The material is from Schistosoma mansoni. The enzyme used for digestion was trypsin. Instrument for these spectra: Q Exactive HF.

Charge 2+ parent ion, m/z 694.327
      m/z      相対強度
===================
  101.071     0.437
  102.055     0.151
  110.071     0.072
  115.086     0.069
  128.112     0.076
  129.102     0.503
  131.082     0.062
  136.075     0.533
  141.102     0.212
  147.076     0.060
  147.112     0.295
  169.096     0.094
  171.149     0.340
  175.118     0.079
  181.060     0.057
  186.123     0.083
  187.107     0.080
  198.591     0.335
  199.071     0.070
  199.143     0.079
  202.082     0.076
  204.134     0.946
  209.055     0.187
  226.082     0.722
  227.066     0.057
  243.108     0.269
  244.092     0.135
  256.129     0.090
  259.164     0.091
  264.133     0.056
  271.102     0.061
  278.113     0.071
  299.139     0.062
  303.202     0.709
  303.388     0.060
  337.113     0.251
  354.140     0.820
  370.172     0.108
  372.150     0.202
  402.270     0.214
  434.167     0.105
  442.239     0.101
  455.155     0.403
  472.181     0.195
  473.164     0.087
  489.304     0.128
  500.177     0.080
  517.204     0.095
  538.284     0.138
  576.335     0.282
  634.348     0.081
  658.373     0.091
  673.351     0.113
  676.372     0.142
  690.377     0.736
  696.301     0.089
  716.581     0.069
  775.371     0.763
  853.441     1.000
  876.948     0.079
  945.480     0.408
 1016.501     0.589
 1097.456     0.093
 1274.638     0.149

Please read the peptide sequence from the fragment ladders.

Charge 2+ and m/z 694.327 put the neutral mass of the precursor at 1386.639 Da.

Stepping through the y ions from the C-terminus, beginning from water plus a proton (19.018):
y1 147.112: +128.094 = K
y2 204.134: +57.022 = G
y3 303.202: +99.068 = V
y4 402.270: +99.068 = V
y5 489.304: +87.034 = S
y6 576.335: +87.031 = S
y7 690.377: +114.042 = N
y8 853.441: +163.064 = Y
y9 1016.501: +163.060 = Y
Spacing between the final y ion and MH+: 371.15 = a gap that this step does not resolve

b series read N-terminus first; origin at a proton (1.007):
b2 244.092: +243.085 = a gap that could be D + Q, or E + N, or G + W
b3 372.150: +128.058 = Q

Reading, N- to C-terminus: (243.085 Da)QYYNSSVVGK (unresolved stretches are given as masses).

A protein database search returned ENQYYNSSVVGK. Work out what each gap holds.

Gap 243.085 -> EN (243.086)
Its calculated mass is 1386.642 Da, and the precursor gives 1386.639.

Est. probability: 99%
Peaks accounted for:
101.071	Imm-Q
102.055	a1
129.102	y1-H2O
136.075	Imm-Y
147.112	y1
171.149	int(VV-CO)
186.123	y2-H2O
187.107	y2-NH3
199.143	int(VV)
202.082	int(NS)
204.134	y2
226.082	b2-H2O
227.066	b2-NH3
243.108	int(NQ)
244.092	b2
278.113	int(YN)
303.202	y3
354.140	b3-H2O
372.150	b3
402.270	y4
489.304	y5
517.204	b4-H2O
576.335	y6
673.351	y7-NH3
690.377	y7
853.441	y8
1016.501	y9